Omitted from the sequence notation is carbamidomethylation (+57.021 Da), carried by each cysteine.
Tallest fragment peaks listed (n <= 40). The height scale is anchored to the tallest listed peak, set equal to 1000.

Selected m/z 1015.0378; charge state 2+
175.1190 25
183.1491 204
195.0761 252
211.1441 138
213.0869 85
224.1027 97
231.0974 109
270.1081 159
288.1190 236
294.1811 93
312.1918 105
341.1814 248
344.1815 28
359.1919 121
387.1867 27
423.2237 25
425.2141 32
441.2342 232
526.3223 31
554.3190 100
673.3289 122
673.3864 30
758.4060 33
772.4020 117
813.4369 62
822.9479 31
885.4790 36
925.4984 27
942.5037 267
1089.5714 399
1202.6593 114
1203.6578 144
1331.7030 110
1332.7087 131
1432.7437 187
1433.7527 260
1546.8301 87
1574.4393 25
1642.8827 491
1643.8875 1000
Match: ETGVPLTEIFGIVTFYSR
How sure: confident
Theoretical neutral mass: 2028.0568 Da
Precursor mass error: +2.1 ppm
Explained intensity: 69%
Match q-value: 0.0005
Protein: Fe-hydrogenase gamma subunit (COPRO5265_0177, B5Y700)
Position in protein: 55-72
Residues whose order the peaks leave open: E1-T2, P5-L6, T14-F15, Y16-S17
Explained peaks: 175.12: y1 | 425.21: y3 | 673.33: y5 | 772.40: y6 | 885.48: y7 | 942.50: y8 | 1089.57: y9 | 1202.66: y10 | 1331.70: y11 | 1432.74: y12 | 1642.88: y14 | 231.10: b2 | 288.12: b3 | 387.19: b4 | 813.44: y14-17^2 | 213.09: b2-18 | 270.11: b3-18 | 359.19: a4 | 183.15: int(PL-28) | 211.14: int(PL) | 294.18: int(PLT-18) | 312.19: int(PLT) | 344.18: int(LTE) | 441.23: int(PLTE) | 554.32: int(PLTEI) | 1203.66: y10 M+1 | 1332.71: y11 M+1 | 1433.75: y12 M+1

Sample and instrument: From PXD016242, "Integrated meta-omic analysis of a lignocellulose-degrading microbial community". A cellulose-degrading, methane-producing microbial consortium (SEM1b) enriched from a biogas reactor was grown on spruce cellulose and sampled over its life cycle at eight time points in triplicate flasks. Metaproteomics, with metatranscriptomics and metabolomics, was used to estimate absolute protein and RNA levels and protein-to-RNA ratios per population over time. Experimental condition: organism: SEM1b microbial consortium (Ruminiclostridium thermocellum, Coprothermobacter proteolyticus, Methanothermobacter thermautotrophicus and others); material: cells from culture; medium: spruce cellulose medium; time: 13 h. The protease here was trypsin. Fragmentation was carried out by HCD, with Q Exactive as the instrument.